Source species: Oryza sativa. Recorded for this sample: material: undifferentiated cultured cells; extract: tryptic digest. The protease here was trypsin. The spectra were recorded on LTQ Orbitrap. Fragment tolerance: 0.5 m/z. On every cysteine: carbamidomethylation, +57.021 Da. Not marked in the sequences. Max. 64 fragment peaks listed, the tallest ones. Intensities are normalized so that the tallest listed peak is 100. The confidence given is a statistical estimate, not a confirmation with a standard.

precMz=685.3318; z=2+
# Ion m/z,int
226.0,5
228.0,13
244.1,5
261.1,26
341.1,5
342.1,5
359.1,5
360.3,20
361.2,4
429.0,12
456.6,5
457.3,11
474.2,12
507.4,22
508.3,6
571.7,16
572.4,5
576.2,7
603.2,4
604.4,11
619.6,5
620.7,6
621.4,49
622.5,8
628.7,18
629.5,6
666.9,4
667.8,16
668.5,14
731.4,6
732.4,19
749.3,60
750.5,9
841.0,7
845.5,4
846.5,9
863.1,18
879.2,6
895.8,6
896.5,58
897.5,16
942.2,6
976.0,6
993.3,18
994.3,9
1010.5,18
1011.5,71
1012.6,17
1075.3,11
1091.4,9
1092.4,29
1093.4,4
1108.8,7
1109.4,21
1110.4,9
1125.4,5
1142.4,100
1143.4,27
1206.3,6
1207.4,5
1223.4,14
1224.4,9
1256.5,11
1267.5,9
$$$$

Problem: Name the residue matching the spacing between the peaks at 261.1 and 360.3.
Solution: The difference is 99.2, which corresponds to valine (V), residue mass 99.1.

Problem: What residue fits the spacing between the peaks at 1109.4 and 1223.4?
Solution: Spacing 114.0 -> asparagine (N), residue mass 114.0.

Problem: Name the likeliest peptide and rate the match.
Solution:
- INMDFQNFVNK (confidence 99%)

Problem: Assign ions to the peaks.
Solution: b(2) 228.0; y(2)-NH3 244.1; y(2) 261.1; b(3)-H2O 341.1; b(3) 359.1; y(3) 360.3; y(3) isotope 361.2; b(4)-NH3 457.3; b(4) 474.2; y(4) 507.4; y(4) isotope 508.3; y(9)++ 571.7; b(5)-H2O 603.2; y(5)-NH3 or b(5)-NH3 604.4; y(5) 621.4; y(5) isotope 622.5; y(10)++ 628.7; y(6)-NH3 or b(6)-NH3 732.4; y(6) or b(6) 749.3; b(7)-H2O 845.5; b(7)-NH3 846.5; b(7) 863.1; y(7) 896.5; y(7) isotope 897.5; b(8) 1010.5; y(8) 1011.5; y(8) isotope 1012.6; b(9)-H2O 1091.4; b(9)-NH3 1092.4; b(9)-NH3 isotope 1093.4; b(9) 1109.4; b(9) isotope 1110.4; y(9)-NH3 1125.4; y(9) 1142.4; y(9) isotope 1143.4; b(10) 1223.4; b(10) isotope 1224.4; y(10) 1256.5

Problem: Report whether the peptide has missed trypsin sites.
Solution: There are none.